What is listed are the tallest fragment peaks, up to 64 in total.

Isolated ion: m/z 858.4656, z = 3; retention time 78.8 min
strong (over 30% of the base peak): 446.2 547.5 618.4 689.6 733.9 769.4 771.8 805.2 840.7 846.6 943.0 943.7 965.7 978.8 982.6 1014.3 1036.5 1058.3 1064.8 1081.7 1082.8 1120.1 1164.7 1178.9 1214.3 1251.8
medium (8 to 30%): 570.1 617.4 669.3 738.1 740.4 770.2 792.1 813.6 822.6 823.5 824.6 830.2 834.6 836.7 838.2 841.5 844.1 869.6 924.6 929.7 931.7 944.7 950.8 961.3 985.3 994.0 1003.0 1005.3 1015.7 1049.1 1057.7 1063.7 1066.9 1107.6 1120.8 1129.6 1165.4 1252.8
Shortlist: {"EIAQQEGLLVGISAGAALYAATEVAK": "near certain, 99%"}
PTMs: none | Theoretical neutral mass: 2572.3748 Da | Matched intensity: 57% | Bond coverage: 16 of 25 | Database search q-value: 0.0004
Peaks accounted for: b21^2 (1014.3), b20^2 (978.8), b16^2 (769.4), y6 (618.4), b24^2 (1178.9), b22^2 (1064.8), b10 (1081.7), y9 (965.7), y7 (689.6), b25^2 (1214.3), y5 (547.5), b19^2 (943.0), b10+i (1082.8), b15^2 (733.9), y12 (1164.7), b17^2 (805.2), b12 (1251.8), y10 (1036.5), b23-18^2 (1120.1), b9 (982.6), y4 (446.2), b8 (869.6), y21^2 (1003.0), y22^2 (1066.9), b21-18^2 (1005.3), y11 (1107.6), b12+i (1252.8), b10-18 (1063.7)

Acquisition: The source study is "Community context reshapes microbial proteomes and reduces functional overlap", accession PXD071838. Proteins were proteolysed with trypsin. Peptides were fragmented with CID. Fragment m/z values are accurate only to about 0.5.